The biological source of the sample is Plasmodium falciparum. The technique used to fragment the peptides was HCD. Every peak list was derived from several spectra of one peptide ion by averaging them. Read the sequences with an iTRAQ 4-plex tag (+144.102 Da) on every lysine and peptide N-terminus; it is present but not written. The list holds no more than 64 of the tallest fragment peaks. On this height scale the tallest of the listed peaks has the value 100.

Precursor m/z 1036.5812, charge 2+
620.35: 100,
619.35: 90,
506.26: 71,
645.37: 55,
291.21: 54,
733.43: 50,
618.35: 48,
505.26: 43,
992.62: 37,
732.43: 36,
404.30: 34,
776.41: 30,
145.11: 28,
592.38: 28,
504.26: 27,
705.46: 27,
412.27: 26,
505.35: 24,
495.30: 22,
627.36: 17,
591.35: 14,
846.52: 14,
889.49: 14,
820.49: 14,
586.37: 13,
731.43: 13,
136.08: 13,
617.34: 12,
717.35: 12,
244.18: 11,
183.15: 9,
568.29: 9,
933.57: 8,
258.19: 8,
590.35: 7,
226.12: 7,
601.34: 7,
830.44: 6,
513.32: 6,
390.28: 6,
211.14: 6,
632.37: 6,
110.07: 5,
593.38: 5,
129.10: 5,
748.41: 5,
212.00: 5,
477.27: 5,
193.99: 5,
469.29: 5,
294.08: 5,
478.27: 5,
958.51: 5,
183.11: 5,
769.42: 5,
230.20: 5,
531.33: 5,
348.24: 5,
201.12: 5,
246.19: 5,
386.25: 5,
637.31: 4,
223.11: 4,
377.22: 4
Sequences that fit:
1. LATTNMISYIDLSTLK | high, 99%
Molecular formula: C87[13C]6H158N20[15N]2O28S
Calculated monoisotopic mass: 2071.1479 Da
Explained intensity: 39%
Stretches of unproven order: A2-T4, S8-Y9
Matched peaks:
  645.37 b5+
  291.21 y1+
  505.26 internal YIDL
  404.30 y2+
  776.41 b6+
  145.11 cleaved tag
  592.38 y4+
  705.46 y5+
  412.27 b3-H2O+
  505.35 y3+
  627.36 b5-H2O+
  889.49 b7+
  820.49 y6+
  136.08 Y immonium
  933.57 y7+
  258.19 b1+
  513.32 b4-H2O+
  593.38 y4+ isotope
  748.41 a6+
  477.27 internal ISYI
  958.51 b8-H2O+
  230.20 a1+
  531.33 b4+